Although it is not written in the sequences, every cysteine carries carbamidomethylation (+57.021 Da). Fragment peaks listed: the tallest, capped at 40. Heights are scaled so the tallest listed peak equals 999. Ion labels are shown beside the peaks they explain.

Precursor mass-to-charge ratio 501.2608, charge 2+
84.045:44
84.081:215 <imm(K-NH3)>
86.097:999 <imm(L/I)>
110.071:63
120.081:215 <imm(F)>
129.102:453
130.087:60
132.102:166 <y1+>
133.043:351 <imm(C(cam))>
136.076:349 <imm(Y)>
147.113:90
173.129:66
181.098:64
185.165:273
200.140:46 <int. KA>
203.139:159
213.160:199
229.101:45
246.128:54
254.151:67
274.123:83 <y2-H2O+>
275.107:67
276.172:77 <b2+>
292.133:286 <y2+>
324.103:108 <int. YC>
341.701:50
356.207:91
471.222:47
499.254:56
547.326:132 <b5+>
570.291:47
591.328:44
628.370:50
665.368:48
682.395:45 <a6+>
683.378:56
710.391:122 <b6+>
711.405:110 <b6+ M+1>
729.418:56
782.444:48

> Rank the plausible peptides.
* FKASIYCL (0.99)

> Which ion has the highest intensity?
m/z 86.097 represents imm(L/I), namely the immonium ion of leucine or isoleucine.